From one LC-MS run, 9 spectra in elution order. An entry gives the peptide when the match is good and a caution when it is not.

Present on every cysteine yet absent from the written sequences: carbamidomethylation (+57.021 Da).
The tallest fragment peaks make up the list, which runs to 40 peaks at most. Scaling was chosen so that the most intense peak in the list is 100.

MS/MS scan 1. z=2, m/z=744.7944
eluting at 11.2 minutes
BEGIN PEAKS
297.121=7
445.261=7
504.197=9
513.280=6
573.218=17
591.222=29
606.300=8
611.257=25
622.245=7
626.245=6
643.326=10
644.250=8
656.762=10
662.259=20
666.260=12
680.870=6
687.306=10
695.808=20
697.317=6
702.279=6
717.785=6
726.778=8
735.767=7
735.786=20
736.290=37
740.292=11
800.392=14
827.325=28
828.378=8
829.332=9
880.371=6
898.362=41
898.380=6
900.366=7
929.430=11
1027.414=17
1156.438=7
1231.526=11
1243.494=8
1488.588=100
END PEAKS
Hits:
#1 SASSEEASES(ph)PTAR (more likely than not)
#2 SASSEEASESPT(ph)AR (less likely)
Observed mass: 1487.574 Da
Ions assigned (best match):
  513.28 y5-H3PO4
  573.22 b6-H2O
  591.22 b6
  611.26 y5
  622.25 y11++
  644.25 b7-H2O
  656.76 y12-H2O++
  662.26 b7
  695.81 precursor-H3PO4++
  735.79 precursor-H2O++
  736.29 precursor-NH3++
  740.29 y6
  800.39 y8-H3PO4
  827.33 y7
  898.36 y8
  929.43 y9-H3PO4
  1027.41 y9
  1156.44 y10
  1243.49 y11

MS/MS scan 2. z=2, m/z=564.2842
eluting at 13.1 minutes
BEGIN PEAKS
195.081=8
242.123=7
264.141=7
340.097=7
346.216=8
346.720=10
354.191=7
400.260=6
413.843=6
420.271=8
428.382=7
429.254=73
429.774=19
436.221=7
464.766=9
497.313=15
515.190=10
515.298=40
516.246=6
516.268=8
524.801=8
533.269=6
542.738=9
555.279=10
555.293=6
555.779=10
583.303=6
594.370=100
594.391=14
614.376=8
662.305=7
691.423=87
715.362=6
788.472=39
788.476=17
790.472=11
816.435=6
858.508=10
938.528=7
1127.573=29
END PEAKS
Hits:
#1 TAS(ph)PPPPPKR (almost certain)
Mass error: +0.2 ppm; Observed mass: 1126.554 Da; Order not shown by the fragments: T1-S3, P8-R10
Ions assigned:
  340.10 b3
  346.22 y6++
  400.26 y3
  429.25 y8-H3PO4++
  436.22 b5-H3PO4
  464.77 y9-H3PO4++
  497.31 y4
  515.30 precursor-H3PO4++
  533.27 b6-H3PO4
  555.28 precursor-H2O++
  555.78 precursor-NH3++
  594.37 y5
  691.42 y6
  788.48 y7

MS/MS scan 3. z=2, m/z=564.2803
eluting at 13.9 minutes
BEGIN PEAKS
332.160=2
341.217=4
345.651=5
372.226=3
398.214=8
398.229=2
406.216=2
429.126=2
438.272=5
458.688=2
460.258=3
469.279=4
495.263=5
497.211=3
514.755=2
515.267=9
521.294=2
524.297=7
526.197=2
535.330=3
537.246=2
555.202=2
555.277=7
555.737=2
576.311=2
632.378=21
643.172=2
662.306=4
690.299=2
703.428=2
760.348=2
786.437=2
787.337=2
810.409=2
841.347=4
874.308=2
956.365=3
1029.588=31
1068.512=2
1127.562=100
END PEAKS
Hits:
#1 RTAS(ph)PPPPPK (highly likely)
#2 RT(ph)ASPPPPPK (less likely)
Mass error: -6.7 ppm; Observed mass: 1126.546 Da; Order not shown by the fragments: R1-S4, P8-K10
Ions assigned (best match):
  341.22 y3
  345.65 b6++
  398.21 b4-H3PO4
  438.27 y4
  495.26 b5-H3PO4
  535.33 y5
  555.28 precursor-H2O++
  632.38 y6
  662.31 a6
  690.30 b6
  786.44 b8-H3PO4
  787.34 b7
  1127.56 precursor

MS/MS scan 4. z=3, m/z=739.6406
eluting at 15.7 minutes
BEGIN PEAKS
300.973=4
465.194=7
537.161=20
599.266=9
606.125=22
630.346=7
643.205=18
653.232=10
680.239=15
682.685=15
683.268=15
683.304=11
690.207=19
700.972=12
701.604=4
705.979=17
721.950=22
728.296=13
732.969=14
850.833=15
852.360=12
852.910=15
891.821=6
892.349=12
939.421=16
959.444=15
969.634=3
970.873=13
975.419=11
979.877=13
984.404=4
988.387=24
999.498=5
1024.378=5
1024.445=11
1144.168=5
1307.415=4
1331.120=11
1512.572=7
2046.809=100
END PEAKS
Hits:
#1 AVASSTTSNEDES(ph)PGQTYHR (about even)
#2 AVASSTTSNEDESPGQT(ph)YHR (less likely)
#3 AVASSTTSNEDESPGQTY(ph)HR (less likely)
Observed mass: 2215.900 Da
Ions assigned (best match):
  850.83 y14++
  852.36 y15-H3PO4++
  892.35 y15-H2O++
  979.88 y17-NH3++
  988.39 y17++
  1024.45 y19-H3PO4++
  1512.57 y12
  2046.81 y18

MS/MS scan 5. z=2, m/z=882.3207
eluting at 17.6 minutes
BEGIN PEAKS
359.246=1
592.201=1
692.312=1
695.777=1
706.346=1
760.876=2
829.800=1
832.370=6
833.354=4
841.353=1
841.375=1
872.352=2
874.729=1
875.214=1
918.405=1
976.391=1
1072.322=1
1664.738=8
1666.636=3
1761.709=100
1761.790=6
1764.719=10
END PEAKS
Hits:
#1 SECSGASS(ph)PECEVER (about even)
#2 SECSGAS(ph)SPECEVER (less likely)
Observed mass: 1762.627 Da
Ions assigned (best match):
  592.20 b6
  692.31 y5
  829.80 y14-H2O++
  918.41 y7
  1072.32 b10

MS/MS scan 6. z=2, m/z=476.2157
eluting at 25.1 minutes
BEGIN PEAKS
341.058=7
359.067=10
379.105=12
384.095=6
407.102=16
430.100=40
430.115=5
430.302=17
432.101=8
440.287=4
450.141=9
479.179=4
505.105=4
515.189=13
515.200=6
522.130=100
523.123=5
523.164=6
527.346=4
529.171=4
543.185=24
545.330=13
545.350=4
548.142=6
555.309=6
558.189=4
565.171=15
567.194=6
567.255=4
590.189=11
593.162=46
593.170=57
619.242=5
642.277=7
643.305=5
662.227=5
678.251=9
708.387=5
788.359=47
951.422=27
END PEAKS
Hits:
#1 YY(ph)DALVK (more likely than not)
#2 Y(ph)YDALVK (less likely)
Observed mass: 950.417 Da
Ions assigned (best match):
  359.07 internal Y(ph)D
  379.11 a2
  407.10 b2
  430.10 internal Y(ph)DA
  430.30 y4
  522.13 b3
  543.19 internal Y(ph)DAL
  545.33 y5
  565.17 a4
  593.16 b4
  788.36 y6
  951.42 precursor

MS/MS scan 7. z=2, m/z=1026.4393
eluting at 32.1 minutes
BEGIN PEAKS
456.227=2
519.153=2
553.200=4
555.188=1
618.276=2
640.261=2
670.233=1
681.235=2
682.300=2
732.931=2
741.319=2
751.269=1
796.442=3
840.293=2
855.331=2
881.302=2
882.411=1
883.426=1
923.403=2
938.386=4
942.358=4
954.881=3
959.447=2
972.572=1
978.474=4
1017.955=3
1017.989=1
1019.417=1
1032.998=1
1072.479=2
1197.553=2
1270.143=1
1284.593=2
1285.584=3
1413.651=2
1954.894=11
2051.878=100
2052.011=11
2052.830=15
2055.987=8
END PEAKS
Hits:
#1 TGS(ph)NISGASSDISLDEQYK (about even)
#2 T(ph)GSNISGASSDISLDEQYK (less likely)
#3 TGSNIS(ph)GASSDISLDEQYK (less likely)
Observed mass: 2050.864 Da
Ions assigned (best match):
  553.20 b5
  682.30 y5
  751.27 b8-NH3
  855.33 b9
  882.41 y7
  938.39 y17-H2O++
  942.36 b10
  978.47 y8-NH3
  1072.48 b12-H3PO4
  1197.55 y10
  1284.59 y11
  2051.88 precursor

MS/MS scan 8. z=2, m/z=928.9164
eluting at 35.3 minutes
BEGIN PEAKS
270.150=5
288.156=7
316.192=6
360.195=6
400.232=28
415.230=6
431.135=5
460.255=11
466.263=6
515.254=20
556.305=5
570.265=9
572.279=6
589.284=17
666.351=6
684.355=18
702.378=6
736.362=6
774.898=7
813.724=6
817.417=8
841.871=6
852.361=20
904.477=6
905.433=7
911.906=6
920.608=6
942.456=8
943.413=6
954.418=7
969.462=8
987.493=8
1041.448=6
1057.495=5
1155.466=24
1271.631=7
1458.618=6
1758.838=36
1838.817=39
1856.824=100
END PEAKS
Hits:
#1 SSLAETLDSTGS(ph)LDPQR (highly likely)
Mass error: -1.0 ppm; Observed mass: 1855.818 Da; Order not shown by the fragments: A4-T6, D8-T10, G11-L13, P15-R17
Ions assigned:
  270.15 b3-H2O
  288.16 b3
  400.23 y3
  515.25 y4
  589.28 b6
  684.36 b7-H2O
  702.38 b7
  736.36 y14-H3PO4++
  841.87 y15++
  852.36 y7
  942.46 y9-H3PO4
  1057.50 y10-H3PO4
  1155.47 y10
  1271.63 y12-H3PO4
  1856.82 precursor

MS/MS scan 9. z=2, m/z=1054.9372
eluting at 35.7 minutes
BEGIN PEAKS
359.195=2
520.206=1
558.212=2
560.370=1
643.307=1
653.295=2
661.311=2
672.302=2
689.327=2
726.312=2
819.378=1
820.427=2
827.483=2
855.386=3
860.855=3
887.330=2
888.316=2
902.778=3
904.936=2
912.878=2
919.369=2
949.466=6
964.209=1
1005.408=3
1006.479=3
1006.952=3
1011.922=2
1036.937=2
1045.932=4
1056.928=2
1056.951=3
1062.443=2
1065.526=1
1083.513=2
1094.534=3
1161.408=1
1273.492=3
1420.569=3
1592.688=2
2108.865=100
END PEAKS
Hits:
#1 SSQSEGIFLGSESDEDS(ph)VR (about even)
#2 SSQSEGIFLGSES(ph)DEDSVR (less likely)
#3 SSQSEGIFLGS(ph)ESDEDSVR (less likely)
Observed mass: 2107.860 Da
Ions assigned (best match):
  558.21 b6-H2O
  887.33 y7
  949.47 b9
  1005.41 y9-H3PO4
  1006.48 b10
  1045.93 precursor-H2O++
  1062.44 y10-H3PO4
  1273.49 y11
  1420.57 y12
  2108.87 precursor

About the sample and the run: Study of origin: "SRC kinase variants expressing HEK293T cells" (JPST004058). organism=Homo sapiens. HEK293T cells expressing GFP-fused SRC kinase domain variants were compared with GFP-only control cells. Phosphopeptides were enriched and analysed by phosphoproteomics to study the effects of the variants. Lysate digested with EasyPep Mini kit; phosphopeptides enriched with High-Select TiO2 kit; LC-MS/MS. Protein cleavage by trypsin.